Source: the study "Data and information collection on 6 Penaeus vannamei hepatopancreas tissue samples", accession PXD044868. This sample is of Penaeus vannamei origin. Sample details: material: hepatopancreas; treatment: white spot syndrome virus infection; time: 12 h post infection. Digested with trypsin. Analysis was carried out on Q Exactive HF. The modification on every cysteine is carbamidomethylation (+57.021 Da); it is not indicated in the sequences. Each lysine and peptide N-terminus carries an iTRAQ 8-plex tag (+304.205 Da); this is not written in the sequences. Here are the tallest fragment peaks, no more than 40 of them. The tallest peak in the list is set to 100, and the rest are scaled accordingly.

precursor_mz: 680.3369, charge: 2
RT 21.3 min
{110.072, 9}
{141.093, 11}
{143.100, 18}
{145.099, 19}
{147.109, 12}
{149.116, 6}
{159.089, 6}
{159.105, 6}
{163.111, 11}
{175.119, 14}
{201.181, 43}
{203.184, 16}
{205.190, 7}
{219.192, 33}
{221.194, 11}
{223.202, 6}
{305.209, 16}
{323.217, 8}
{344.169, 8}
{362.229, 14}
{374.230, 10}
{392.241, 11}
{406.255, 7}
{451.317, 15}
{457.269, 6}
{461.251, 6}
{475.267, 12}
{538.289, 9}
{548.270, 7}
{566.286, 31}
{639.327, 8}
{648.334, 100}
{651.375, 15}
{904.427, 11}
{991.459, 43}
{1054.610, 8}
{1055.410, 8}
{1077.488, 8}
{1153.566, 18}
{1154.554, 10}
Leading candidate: SSASTGGM[Oxidation]WR
Certainty: 0.60
Lower-ranked matches: other (0.40)
Precursor neutral mass: 1358.659 Da
Peaks accounted for:
159.089  imm. W
175.119  y1
344.169  y2-NH3
392.241  b1
648.334  parent-CH4SO^2
904.427  y9-CH4SO